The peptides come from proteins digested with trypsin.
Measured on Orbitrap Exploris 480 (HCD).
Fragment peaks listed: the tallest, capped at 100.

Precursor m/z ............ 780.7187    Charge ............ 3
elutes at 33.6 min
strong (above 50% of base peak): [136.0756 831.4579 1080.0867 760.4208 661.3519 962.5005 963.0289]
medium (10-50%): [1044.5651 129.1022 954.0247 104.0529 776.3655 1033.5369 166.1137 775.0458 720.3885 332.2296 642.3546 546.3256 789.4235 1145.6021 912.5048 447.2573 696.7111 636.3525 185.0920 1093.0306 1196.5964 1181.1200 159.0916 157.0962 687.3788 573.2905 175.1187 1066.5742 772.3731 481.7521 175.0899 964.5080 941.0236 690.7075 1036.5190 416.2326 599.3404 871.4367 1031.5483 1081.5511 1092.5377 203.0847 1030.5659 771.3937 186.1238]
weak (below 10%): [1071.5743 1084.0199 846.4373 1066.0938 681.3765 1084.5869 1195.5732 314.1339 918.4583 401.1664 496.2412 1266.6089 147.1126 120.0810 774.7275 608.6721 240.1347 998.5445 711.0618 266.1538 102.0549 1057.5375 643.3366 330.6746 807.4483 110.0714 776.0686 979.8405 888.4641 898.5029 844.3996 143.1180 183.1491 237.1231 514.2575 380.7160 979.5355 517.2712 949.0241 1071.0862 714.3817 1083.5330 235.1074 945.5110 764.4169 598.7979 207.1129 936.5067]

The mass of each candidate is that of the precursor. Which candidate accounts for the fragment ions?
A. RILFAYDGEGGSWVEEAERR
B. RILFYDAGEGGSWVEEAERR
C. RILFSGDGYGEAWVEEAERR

Answer: C

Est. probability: 99%
Ion assignments: imm Y at 136.0756; y13^2+ at 776.3655; y2^2+ at 166.1137; prec-17^3+ at 775.0458; b7 at 789.4235; y19^2+ isotope at 1093.0306; imm W at 159.0916; y9^2+ at 573.2905; y1 at 175.1187; y7-17 at 871.4367; y19^2+ at 1092.5377; y19-17^2+ at 1084.0199; b8 at 846.4373; b11 at 1195.5732; b12 at 1266.6089; imm F at 120.0810; y4^2+ at 266.1538; imm E at 102.0549; y5^2+ at 330.6746; y7 at 888.4641; b19^2+ at 1083.5330
Looks chimeric with: SPESLKEFLKNRPSPLTYAMAVDVDGKK (4+, m/z 780.92): y1 at 147.1126; b2 at 185.0920; b3 at 314.1339; y3 at 332.2296; b4 at 401.1664; y4 at 447.2573; y5 at 546.3256; y6 at 661.3519; y7 at 760.4208; b7 at 771.3937; y8 at 831.4579; b8 at 918.4583; y9 at 962.5005; y10 at 1033.5369; y11 at 1196.5964